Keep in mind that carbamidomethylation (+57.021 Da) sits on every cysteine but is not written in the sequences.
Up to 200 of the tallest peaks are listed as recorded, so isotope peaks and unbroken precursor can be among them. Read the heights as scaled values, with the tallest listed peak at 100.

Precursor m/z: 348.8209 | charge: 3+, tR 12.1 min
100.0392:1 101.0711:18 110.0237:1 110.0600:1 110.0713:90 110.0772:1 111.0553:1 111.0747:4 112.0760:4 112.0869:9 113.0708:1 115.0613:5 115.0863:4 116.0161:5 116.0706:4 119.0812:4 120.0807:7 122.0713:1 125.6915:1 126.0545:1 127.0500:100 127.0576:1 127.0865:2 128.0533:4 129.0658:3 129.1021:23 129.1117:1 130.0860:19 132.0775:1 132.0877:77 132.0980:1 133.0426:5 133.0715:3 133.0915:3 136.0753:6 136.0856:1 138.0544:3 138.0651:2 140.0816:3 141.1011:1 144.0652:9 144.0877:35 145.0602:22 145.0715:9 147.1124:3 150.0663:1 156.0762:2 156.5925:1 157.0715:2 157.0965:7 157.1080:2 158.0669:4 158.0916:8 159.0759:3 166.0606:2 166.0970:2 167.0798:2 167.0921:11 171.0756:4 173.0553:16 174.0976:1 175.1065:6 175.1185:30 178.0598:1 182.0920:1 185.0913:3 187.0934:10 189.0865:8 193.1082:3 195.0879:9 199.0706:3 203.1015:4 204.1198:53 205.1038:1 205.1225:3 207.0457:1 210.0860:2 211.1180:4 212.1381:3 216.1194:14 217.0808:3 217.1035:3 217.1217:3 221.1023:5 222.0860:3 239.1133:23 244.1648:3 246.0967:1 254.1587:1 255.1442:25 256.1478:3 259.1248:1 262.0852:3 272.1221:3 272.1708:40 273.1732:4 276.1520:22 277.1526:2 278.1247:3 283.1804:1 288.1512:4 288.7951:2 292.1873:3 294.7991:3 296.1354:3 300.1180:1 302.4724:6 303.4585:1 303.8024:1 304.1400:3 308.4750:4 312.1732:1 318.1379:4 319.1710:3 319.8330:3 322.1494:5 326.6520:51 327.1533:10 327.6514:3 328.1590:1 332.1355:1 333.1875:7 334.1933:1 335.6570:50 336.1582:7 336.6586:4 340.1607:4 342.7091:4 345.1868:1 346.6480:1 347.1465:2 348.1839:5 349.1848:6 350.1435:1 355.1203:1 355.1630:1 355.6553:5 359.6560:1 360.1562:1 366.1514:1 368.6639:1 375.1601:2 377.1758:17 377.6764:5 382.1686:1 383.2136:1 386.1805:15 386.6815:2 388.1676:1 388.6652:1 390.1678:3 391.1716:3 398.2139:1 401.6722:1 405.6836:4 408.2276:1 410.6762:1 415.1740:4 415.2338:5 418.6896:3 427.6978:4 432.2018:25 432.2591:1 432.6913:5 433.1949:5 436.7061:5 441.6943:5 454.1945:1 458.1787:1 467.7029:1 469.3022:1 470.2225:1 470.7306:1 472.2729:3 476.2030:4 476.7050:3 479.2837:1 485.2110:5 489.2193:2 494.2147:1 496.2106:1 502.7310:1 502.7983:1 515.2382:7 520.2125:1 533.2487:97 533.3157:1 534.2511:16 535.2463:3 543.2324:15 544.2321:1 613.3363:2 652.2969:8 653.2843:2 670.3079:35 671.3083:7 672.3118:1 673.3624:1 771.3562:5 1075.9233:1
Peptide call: GDTTHTCPR, 99%
Modified residues: only the fixed ones; Chemical formula: C40H65N15O16S; Calculated monoisotopic mass: 1043.4454 Da; Precursor mass error: -4.4 ppm; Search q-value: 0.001; Species: Homo sapiens; Cleavage: one end was not made by the enzyme
Ions assigned: H immonium 110.0713 | H immonium isotope 111.0747 | R-NH3 immonium 112.0869 | R immonium 129.1117 | C(cam) immonium 133.0426 | a2 145.0602 | y1-H2O 157.1080 | y1-NH3 158.0916 | b2 173.0553 | int TT-CO 175.1065 | y1 175.1185 | int TT-H2O 185.0913 | int DT-CO 189.0865 | int DT-H2O 199.0706 | int TT 203.1015 | int TH-CO 211.1180 | int DT 217.0808 | int TH-H2O 221.1023 | int TH 239.1133 | y2-H2O 254.1587 | y2-NH3 255.1442 | y2-NH3 isotope 256.1478 | int TC 262.0852 | y2 272.1708 | y2 isotope 273.1732 | int TTH-H2O 322.1494 | y5-H2O^2+ 326.6520 | y5-H2O^2+ isotope 327.1533 | y5-H2O^2+ 2nd isotope 327.6514 | y5^2+ 335.6570 | y5^2+ isotope 336.1582 | y5^2+ 2nd isotope 336.6586 | int TTH 340.1607 | y6-H2O^2+ 377.1758 | y6-H2O^2+ isotope 377.6764 | y6^2+ 386.1805 | y6^2+ isotope 386.6815 | y3-NH3 415.1740 | y7-H2O^2+ 427.6978 | y3 432.2018 | y7^2+ 436.7061 | y8-H2O^2+ 485.2110 | y8^2+ 494.2147 | y4-H2O 515.2382 | y4 533.2487 | y4 isotope 534.2511 | y5-H2O 652.2969 | y5-NH3 653.2843 | y5 670.3079 | y5 isotope 671.3083 | y5 2nd isotope 672.3118 | y6 771.3562

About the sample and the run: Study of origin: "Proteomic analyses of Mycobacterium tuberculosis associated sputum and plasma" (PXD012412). The study's record names Mycobacterium tuberculosis and Homo sapiens. Experimental condition: extract: FASP tryptic digest. The digestion used trypsin. The instrument was Q Exactive, and the fragmentation method was HCD.